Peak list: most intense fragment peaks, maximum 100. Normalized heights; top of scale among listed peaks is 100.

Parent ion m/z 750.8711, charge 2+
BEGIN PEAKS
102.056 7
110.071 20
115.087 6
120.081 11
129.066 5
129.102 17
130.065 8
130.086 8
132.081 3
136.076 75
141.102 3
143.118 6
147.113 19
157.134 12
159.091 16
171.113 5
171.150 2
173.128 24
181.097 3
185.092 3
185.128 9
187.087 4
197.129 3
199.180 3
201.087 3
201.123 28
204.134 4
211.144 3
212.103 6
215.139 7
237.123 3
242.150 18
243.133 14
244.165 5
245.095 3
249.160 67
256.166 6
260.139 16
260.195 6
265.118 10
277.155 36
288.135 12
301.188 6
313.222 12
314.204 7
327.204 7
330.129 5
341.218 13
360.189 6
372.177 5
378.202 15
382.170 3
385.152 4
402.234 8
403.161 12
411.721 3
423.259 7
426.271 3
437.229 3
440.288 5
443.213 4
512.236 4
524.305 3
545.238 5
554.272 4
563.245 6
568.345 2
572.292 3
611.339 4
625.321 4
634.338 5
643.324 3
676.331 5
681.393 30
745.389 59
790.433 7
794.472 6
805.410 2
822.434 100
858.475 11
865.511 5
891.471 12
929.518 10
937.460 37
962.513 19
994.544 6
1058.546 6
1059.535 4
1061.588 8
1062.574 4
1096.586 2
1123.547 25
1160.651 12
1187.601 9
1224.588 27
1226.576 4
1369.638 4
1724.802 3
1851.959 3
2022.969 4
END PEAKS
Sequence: LYTWDPNSTYIK, 99%
Calculated monoisotopic mass: 1499.7296 Da
Error: -1.3 ppm
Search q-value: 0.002
Taxon: Danio rerio
Residues whose order the peaks leave open: L1-Y2, P6-N7
Explained peaks:
147.113	y1
260.195	y2
423.259	y3
524.305	y4
611.339	y5
822.434	y7
411.721	y7(2+)
937.460	y8
1123.547	y9
1224.588	y10
277.155	b2
378.202	b3
129.102	y1-18
130.086	y1-17
805.410	y7-17
1369.638	y11-18
360.189	b3-18
249.160	a2
212.103	int PN
237.123	int YT-28
260.139	int TW-28
265.118	int YT
288.135	int TW
385.152	int TWD-18
403.161	int TWD
563.245	int PNSTY
676.331	int PNSTYI
136.076	imm. Y
159.091	imm. W

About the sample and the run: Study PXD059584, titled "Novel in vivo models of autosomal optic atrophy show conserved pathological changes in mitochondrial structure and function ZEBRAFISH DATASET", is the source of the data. In terms of species, the sample is from Danio rerio. Conditions of this sample: material: larval heads. Digestion: trypsin. Acquisition instrument: Q Exactive. The peak lists were processed by MaxQuant, which moves fragments of known charge to their 1+ m/z.